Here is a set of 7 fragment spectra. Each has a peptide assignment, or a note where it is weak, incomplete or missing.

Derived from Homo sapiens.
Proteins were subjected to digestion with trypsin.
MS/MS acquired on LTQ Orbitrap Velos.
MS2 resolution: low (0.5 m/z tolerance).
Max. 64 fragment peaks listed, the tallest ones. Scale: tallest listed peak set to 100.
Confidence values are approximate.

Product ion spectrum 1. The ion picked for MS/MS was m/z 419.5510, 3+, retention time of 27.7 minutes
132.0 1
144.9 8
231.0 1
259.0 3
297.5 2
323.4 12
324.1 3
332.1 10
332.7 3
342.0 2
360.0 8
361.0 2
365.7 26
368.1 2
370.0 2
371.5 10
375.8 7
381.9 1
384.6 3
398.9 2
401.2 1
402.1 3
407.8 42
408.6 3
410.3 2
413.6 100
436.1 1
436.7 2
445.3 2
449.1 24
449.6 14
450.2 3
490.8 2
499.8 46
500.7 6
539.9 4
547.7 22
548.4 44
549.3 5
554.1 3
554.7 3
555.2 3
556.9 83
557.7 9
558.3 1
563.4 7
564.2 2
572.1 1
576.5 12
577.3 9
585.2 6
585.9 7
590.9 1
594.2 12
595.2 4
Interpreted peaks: y3 +VHL = 368.1 | y5 +PE = 594.2 | y5(2+) = 297.5 | y7(2+) +FR = 449.1 | y8(2+) +T = 499.8 | y9(2+) +N = 556.9 | y10(2+) +G = 585.2 | b2 +SG = 144.9 | b3 +N = 259.0 | b4 +T = 360.0 | b10(2+) = 563.4 | y9-H2O(2+) = 547.7 | b6(2+) or a4 = 332.1 | b7-H2O(2+) or y9(3+) = 371.5 | precursor-H2O(3+) = 413.6 | b4+i = 361.0 | y5+i = 595.2
Leading candidate: SGNTFRPEVHL, almost certain
Share of listed intensity explained: 58%; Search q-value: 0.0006; Peptide ends: one end was not made by the enzyme; Order not shown by the fragments: F5-R6, P7-E8, V9-H10

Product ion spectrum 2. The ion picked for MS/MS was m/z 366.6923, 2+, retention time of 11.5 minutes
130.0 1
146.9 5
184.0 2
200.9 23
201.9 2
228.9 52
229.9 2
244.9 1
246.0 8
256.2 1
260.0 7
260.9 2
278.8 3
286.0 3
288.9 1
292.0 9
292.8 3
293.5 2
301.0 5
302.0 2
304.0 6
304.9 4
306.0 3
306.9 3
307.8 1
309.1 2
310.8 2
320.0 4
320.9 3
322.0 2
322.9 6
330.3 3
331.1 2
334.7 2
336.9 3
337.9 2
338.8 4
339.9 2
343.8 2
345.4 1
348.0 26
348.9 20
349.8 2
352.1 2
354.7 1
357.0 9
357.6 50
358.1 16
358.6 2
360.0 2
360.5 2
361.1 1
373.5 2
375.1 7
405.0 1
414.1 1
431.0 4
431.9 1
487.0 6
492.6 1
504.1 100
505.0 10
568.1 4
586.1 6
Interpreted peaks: none made
Leading candidate: no reliable match

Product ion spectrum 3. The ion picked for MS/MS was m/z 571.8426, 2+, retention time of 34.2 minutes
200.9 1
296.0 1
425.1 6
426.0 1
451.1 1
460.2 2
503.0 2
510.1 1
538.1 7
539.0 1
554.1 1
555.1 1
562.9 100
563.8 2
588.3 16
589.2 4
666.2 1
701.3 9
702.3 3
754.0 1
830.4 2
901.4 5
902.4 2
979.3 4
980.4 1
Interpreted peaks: y5 = 588.3 | y6 +L = 701.3 | y8 +AE = 901.4 | b4-NH3 = 425.1 | b5-NH3 = 538.1 | precursor-H2O(2+) = 562.9 | b4-NH3+i = 426.0 | b5-NH3+i = 539.0 | y5+i = 589.2 | y6+i = 702.3 | y8+i = 902.4
Leading candidate: KIAELNSVIR, about even

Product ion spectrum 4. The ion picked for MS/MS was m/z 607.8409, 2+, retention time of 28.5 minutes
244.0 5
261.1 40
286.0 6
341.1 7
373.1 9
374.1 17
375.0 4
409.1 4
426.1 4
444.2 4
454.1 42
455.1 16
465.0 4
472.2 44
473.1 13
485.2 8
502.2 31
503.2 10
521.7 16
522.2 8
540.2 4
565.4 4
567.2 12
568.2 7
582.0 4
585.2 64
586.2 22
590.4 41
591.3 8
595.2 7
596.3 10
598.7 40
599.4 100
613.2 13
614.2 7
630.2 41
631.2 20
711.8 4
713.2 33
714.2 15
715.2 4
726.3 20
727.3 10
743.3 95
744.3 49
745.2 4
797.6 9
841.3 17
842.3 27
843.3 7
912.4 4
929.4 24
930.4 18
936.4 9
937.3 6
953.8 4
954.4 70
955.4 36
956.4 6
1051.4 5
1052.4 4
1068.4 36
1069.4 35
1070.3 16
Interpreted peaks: y5 = 585.2 | y7 +SA = 743.3 | b2 +SR = 244.0 | b6 = 630.2 | b9(2+) +LPE = 485.2 | b10 +V = 1068.4 | y5-H2O = 567.2 | b4-H2O = 454.1 | b6-NH3 = 613.2 | b10-NH3 = 1051.4 | a4 = 444.2 | y4 or b4 = 472.2 | b7-NH3 or y7-NH3 = 726.3 | precursor-H2O(2+) = 598.7 | y5+i = 586.2 | b6+i = 631.2 | y7+i = 744.3 | b10-NH3+i = 1052.4
Leading candidate: SRVESALPEVK, less likely / SRVELSAPEVK, less likely / SRVESLAPEVK, less likely

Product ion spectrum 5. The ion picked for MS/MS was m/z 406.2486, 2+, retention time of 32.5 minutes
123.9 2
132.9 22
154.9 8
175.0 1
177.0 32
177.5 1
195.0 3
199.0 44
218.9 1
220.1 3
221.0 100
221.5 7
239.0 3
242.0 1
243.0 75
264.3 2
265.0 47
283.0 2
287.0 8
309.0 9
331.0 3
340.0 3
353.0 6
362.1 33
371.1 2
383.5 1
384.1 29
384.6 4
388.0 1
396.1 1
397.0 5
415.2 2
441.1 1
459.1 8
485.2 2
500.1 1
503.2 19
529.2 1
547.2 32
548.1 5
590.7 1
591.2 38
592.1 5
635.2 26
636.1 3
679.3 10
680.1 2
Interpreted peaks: none made
Leading candidate: no reliable match

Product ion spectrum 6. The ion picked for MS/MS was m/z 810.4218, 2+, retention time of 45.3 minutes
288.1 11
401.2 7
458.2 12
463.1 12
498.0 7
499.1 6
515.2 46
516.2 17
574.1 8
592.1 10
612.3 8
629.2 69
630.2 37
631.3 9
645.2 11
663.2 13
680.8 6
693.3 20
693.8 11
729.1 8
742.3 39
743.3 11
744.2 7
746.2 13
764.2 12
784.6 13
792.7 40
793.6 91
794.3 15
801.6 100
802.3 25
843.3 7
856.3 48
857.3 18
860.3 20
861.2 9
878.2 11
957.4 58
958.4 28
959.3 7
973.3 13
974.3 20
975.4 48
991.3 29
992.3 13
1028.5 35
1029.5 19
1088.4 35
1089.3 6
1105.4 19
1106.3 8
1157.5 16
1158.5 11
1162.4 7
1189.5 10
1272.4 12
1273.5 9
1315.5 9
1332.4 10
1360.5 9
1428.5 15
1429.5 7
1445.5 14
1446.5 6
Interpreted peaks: y2 +LR = 288.1 | y3 +L = 401.2 | y4 +G = 458.2 | y5 +G = 515.2 | y6 +N = 629.2 | y7 +L = 742.3 | y8 +N = 856.3 | y9 +T = 957.4 | y10 +A = 1028.5 | y11 +E = 1157.5 | y12 +D = 1272.4 | y13(2+) +L = 693.3 | b4 = 463.1 | b5 +E = 592.1 | b6 +A = 663.2 | b7 +T = 764.2 | b8 +N = 878.2 | b9 +L = 991.3 | b10 +N = 1105.4 | b11 +G = 1162.4 | b13 +GL = 1332.4 | b14 +L = 1445.5 | y6-NH3 = 612.3 | b5-H2O = 574.1 | b6-H2O = 645.2 | b7-H2O = 746.2 | b8-H2O = 860.3 | b9-H2O = 973.3 | b9-NH3 = 974.3 | b13-NH3 = 1315.5 | b14-NH3 = 1428.5 | precursor-H2O(2+) = 801.6 | y5+i = 516.2 | y6+i = 630.2 | y7+i = 743.3 | y8+i = 857.3 | y9+i = 958.4 | b9+i = 992.3 | y10+i = 1029.5 | b10+i = 1106.3 | y11+i = 1158.5 | y12+i = 1273.5 | b14-NH3+i = 1429.5 | b14+i = 1446.5
Leading candidate: FSLDEATNLNGGLLR, almost certain
Share of listed intensity explained: 71%; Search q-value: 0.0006; Peptide ends: one end was not made by the enzyme; Order not shown by the fragments: F1-S2

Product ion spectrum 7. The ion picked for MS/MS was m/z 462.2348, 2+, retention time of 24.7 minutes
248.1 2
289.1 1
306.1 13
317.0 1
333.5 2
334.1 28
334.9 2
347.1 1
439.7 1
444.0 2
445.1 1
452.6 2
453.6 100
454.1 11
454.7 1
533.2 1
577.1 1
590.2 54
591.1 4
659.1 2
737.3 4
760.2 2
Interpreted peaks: none made
Leading candidate: unknown